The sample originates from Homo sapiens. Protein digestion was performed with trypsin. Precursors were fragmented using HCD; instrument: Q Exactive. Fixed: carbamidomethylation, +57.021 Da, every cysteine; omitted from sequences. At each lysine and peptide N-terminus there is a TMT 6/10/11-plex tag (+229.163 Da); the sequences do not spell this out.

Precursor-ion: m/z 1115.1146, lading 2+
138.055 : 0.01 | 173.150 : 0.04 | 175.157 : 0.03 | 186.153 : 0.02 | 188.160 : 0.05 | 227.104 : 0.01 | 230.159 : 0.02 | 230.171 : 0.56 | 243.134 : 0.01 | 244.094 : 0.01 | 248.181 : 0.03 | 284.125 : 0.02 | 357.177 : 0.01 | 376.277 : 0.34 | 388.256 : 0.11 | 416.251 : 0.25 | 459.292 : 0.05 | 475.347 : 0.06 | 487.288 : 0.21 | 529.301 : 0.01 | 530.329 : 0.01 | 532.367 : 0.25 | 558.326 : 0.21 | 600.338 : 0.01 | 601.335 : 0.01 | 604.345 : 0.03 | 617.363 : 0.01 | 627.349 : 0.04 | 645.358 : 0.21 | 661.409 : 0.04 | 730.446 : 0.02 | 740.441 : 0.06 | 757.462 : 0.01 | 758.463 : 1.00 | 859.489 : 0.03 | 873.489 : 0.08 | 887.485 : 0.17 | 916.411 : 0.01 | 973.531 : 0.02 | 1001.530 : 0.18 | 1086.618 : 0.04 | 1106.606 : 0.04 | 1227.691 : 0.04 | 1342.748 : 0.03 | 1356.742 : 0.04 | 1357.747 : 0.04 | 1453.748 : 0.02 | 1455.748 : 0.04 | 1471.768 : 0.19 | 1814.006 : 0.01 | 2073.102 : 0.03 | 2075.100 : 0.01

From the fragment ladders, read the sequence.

The neutral mass is 2228.215 Da for the 2+ precursor at m/z 1115.1146.

The y ladder begins at 19.018 (water plus a proton) and is read from the C-terminus:
y1 376.277: +357.259 = K(+229.16)
y2 475.347: +99.070 = V
y3 532.367: +57.020 = G
y4 661.409: +129.042 = E
y5 758.463: +97.054 = P
y6 873.489: +115.026 = D
y ion 1342.748: +469.259 = an unread stretch
Step from the final y ion to the whole peptide (MH+): 886.47 = an unread stretch

b ladder (N-terminus first), start = proton (1.007):
b1 416.251: +415.244 = W with the terminal +229.16
b2 487.288: +71.037 = A
b3 558.326: +71.038 = A
b4 645.358: +87.032 = S
b6 887.485: +242.127 = a gap (could be E + L/I, in either order)
b7 1001.530: +114.045 = N
b9 1227.691: +226.161 = maybe L/I + L/I
b10 1356.742: +129.051 = E
b11 1471.768: +115.026 = D

Partial sequence: WAAS<gap 242.127>N<gap 226.161>EDPEGVK.

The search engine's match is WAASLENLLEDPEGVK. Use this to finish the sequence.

Gap 242.127 -> LE (242.127)
Gap 226.161 -> LL (226.168)
The whole peptide comes to 2228.209 Da, against 2228.215 measured.

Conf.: 99%
Ions assigned: 758.463 = y5, 230.171 = tag ion, 376.277 = y1, 532.367 = y3, 416.251 = b1, 645.358 = b4, 487.288 = b2, 558.326 = b3, 1471.768 = b11, 1001.530 = b7, 887.485 = b6, 388.256 = a1, 873.489 = y6, 475.347 = y2, 459.292 = a2, 1227.691 = b9, 1357.747 = b10 13C, 1356.742 = b10, 627.349 = b4-H2O, 1106.606 = p-NH3 2+, 661.409 = y4, 1342.748 = y10, 859.489 = a6, 1453.748 = b11-H2O, 284.125 = int(PEG), 973.531 = a7, 530.329 = a3, 617.363 = a4, 227.104 = int(PE), 243.134 = int(LE), 244.094 = int(EN), 357.177 = int(LEN)